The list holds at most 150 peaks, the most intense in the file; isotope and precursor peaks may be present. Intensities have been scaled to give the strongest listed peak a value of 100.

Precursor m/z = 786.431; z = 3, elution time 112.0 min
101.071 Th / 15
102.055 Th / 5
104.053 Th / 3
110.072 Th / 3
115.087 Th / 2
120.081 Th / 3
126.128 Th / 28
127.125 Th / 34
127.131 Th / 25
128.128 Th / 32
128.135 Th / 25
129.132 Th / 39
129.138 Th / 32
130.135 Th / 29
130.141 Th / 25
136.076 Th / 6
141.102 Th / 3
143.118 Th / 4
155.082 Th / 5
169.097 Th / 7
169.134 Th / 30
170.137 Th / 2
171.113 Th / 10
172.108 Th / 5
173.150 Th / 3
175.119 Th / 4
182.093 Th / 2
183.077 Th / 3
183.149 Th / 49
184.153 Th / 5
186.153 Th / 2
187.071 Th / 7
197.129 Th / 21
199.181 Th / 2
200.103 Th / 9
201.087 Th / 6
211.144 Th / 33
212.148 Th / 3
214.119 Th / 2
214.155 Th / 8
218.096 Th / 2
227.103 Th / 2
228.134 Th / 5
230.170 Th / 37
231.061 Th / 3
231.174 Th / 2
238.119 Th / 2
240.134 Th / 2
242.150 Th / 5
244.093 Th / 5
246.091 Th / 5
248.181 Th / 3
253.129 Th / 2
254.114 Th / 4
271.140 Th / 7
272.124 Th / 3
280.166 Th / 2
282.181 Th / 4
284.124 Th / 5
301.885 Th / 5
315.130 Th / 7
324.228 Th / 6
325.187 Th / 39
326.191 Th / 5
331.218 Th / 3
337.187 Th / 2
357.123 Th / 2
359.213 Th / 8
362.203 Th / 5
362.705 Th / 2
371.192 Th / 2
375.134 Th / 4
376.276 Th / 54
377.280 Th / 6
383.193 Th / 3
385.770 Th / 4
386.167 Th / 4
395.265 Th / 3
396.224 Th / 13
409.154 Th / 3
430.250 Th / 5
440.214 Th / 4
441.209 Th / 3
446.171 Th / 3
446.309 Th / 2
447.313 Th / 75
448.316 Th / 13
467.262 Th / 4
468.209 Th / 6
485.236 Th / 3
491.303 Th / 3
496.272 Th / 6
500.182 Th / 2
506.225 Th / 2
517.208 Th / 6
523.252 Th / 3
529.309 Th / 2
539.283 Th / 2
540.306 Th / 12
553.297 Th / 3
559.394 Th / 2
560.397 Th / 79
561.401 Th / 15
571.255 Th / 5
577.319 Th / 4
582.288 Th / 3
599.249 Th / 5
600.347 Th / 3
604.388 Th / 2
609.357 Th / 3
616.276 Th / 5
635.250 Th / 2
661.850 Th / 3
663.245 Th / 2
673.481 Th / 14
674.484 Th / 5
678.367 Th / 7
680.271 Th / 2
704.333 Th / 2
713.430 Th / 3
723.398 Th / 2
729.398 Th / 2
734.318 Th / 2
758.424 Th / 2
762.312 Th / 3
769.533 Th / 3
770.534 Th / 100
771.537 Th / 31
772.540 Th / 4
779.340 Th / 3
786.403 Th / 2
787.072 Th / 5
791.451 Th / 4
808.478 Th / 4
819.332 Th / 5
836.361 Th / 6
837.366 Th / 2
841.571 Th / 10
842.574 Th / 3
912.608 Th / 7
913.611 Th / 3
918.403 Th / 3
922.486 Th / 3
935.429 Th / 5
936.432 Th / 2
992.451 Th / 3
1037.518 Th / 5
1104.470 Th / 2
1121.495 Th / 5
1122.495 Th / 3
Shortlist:
- VAAENMYGVGEPVQAAPIIAK(+229.16) - 99%
Intensity explained: 86% | From protein: Titin (Ttn, A2ASS6) | Residues: 15646-15666 | Taxon: Mus musculus | Observed mass: 2356.271 Da | Order not fixed by the main ion series: V1-A2, P12-Q14
Marked peaks:
y1 376.276
y2 447.313
y3 560.397
y4 673.481
y5 770.534
y5++ 385.770
y6 841.571
y7 912.608
b2 171.113
b3 242.150
b4 371.192
b5 485.236
b6 616.276
b7 779.340
b8 836.361
b9 935.429
b10 992.451
b11 1121.495
b5-NH3 468.209
b6-NH3 599.249
b7-NH3 762.312
b8-NH3 819.332
b9-NH3 918.403
b11-NH3 1104.470
a2 143.118
a3 214.155
int(AP-CO) 141.102
int(AP) 169.097
int(PV-CO) 169.134
int(QA-CO) 172.108
int(AE-H2O) 183.077
int(PI-CO) 183.149
int(GE) 187.071
int(PV) 197.129
int(QA) 200.103
int(AE) 201.087
int(PI) 211.144
int(GVG) 214.119
int(NM-CO) 218.096
int(EP) 227.103
int(VQ) 228.134
int(AAP) 240.134
int(EN) 244.093
int(NM) 246.091
int(AAE-H2O) 254.114
int(QAA) 271.140
int(AAE) 272.124
int(API) 282.181
int(GEP) 284.124
int(AEN) 315.130
int(PII) 324.228
int(PVQ) 325.187
int(ENM-H2O) 357.123
int(ENM) 375.134
int(VGEP) 383.193
int(AAEN) 386.167
int(APII) 395.265
int(PVQA) 396.224
int(NMY) 409.154
int(AENM) 446.171
int(PVQAA) 467.262
Q immonium 101.071
E immonium 102.055
M immonium 104.053
Y immonium 136.076
whole tag 230.170
tag reporter 126.128
tag reporter 127.125
tag reporter 127.131
tag reporter 128.128
tag reporter 128.135
tag reporter 129.132
tag reporter 129.138
tag reporter 130.135
tag reporter 130.141
int(PV-CO) 13C 170.137
int(PI-CO) 13C 184.153
int(PI) 13C 212.148
whole tag 13C 231.174
int(PVQ) 13C 326.191
y1 13C 377.280
y2 13C 448.316
y3 13C 561.401
y4 13C 674.484
y5 13C 771.537
y5 13C2 772.540
b8 13C 837.366
y6 13C 842.574
y7 13C 913.611
b9 13C 936.432
b11 13C 1122.495

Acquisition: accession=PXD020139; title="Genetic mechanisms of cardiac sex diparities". This sample is of Mus musculus origin. Experimental condition: material: heart; mixed conditions: sexes and strains or genotypes in one TMT set; fraction: 3. The protease here was trypsin. Spectra from Q Exactive HF, fragmentation method HCD.